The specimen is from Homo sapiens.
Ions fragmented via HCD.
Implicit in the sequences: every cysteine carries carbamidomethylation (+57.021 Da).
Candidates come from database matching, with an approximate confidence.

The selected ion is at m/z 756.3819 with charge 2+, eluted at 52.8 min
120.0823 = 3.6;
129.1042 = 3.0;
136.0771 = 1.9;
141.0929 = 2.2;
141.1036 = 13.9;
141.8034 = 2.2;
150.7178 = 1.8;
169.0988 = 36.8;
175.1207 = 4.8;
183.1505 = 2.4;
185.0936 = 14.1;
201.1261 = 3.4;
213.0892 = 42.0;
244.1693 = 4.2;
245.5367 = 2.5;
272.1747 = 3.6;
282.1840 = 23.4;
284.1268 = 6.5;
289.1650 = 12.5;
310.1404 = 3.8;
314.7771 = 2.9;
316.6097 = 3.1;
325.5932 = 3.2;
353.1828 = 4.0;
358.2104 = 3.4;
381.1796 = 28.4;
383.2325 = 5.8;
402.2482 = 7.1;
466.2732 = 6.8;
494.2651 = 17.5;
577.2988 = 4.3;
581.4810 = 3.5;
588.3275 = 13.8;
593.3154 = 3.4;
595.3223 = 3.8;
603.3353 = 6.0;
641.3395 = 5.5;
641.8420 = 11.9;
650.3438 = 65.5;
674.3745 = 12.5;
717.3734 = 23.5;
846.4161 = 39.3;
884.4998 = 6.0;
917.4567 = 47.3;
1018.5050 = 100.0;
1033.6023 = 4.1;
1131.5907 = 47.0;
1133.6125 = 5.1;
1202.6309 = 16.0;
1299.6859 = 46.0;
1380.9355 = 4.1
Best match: PDPALTAEEWLGGR
Confidence: very strong
PTMs: none
Theoretical neutral mass: 1510.7416 Da
Precursor neutral mass: 1510.749 Da
Peak identities:
int. PA-CO: 141.1036
int. PA: 169.0988
y1: 175.1207
a2: 185.0936
b2: 213.0892
int. PAL: 282.1840
int. DPA: 284.1268
y3: 289.1650
b3: 310.1404
a4: 353.1828
b4: 381.1796
int. PALT: 383.2325
y4: 402.2482
a5: 466.2732
b5: 494.2651
b6-H2O: 577.2988
y5: 588.3275
y12-H2O(2+): 641.3395
y12(2+): 650.3438
y6: 717.3734
y7: 846.4161
y8: 917.4567
y9: 1018.5050
y10: 1131.5907
y11: 1202.6309
y12: 1299.6859